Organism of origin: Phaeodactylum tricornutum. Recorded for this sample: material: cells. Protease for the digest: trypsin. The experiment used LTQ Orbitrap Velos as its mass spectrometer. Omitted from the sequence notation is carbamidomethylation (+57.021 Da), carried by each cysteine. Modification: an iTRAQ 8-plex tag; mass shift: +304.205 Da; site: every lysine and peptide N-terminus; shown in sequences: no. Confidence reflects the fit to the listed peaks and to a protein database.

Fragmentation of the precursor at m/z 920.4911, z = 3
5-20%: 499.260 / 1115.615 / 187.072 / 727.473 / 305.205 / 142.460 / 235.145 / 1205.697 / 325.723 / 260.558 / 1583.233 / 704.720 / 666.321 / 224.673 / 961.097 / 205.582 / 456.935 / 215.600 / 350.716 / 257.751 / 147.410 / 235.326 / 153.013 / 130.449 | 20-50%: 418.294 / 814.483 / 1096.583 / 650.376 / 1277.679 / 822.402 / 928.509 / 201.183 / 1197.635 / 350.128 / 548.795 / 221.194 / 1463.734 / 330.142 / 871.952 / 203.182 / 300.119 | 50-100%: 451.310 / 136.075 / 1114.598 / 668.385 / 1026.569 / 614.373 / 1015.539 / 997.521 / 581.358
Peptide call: LYSPYSVYGEVGNPDSLYK (prob. 0.90)
Modified residues: only the fixed ones | Error: +7.2 ppm | Explained intensity: 67% | From protein: Uncharacterized protein (PTTT1_LOCUS10776, A0A8J9S4S7) | Species: Phaeodactylum tricornutum
What each peak is:
136.075 imm(Y)
187.072 GE internal
300.119 PDS internal
418.294 b1
451.310 y1
581.358 b2
614.373 y2
650.376 b3-H2O
668.385 b3
727.473 y3
814.483 y4
928.509 b5
997.521 b6-H2O
1015.539 b6
1026.569 y6
1096.583 b7-H2O
1114.598 b7
1197.635 y8
1277.679 b8
1463.734 b10